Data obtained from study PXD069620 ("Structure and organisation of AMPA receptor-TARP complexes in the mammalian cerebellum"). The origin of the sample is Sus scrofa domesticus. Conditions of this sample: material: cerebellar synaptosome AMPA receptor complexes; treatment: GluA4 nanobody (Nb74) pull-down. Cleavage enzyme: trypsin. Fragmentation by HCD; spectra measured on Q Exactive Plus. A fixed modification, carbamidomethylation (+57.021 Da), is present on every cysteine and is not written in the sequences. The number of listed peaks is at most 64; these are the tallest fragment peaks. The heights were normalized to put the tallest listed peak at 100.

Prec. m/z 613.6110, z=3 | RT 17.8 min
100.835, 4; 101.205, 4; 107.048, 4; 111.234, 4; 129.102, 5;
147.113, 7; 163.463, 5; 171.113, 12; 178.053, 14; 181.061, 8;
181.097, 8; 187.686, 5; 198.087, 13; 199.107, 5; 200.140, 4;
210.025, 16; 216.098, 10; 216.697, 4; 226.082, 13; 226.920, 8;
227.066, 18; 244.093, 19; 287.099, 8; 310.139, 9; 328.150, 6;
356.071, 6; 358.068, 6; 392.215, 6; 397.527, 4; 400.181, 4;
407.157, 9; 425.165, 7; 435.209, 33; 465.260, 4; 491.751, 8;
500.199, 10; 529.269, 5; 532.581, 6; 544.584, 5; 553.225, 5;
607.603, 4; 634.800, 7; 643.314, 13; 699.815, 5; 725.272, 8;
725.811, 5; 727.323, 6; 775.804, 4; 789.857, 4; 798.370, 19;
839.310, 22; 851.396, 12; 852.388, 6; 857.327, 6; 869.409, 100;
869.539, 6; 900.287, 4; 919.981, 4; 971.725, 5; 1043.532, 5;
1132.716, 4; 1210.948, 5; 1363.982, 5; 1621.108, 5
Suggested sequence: QDPTEGDNLPENHSGTK
Match confidence: 99%
Theoretical neutral mass: 1837.8078 Da | Error: +1.8 ppm | Share of listed intensity explained: 68% | Bonds covered: 8 of 16 | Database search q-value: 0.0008 | Organism: Sus scrofa | Neutral mass: 1837.811 Da | Order not shown by the fragments: Q1-D2, P3-E5, G6-N8, P10-E11, S14-T16
Fragment matches:
147.113,y1
392.215,y4
529.269,y5
643.314,y6
869.409,y8
435.209,y8(2+)
491.751,y9(2+)
634.800,y12(2+)
798.370,y15(2+)
532.581,y15(3+)
244.093,b2
857.327,b8
129.102,y1-H2O
851.396,y8-H2O
852.388,y8-NH3
789.857,y15-NH3(2+)
226.082,b2-H2O
227.066,b2-NH3
425.165,b4-NH3
553.225,b5-H2O
725.272,b7-H2O
839.310,b8-H2O
216.098,a2
607.603,precursor-H2O(3+)
171.113,internal PT-CO
181.097,internal PT-H2O
199.107,internal PT
287.099,internal GDN
310.139,internal PTE-H2O
328.150,internal PTE
400.181,internal GDNL
500.199,internal PTEGD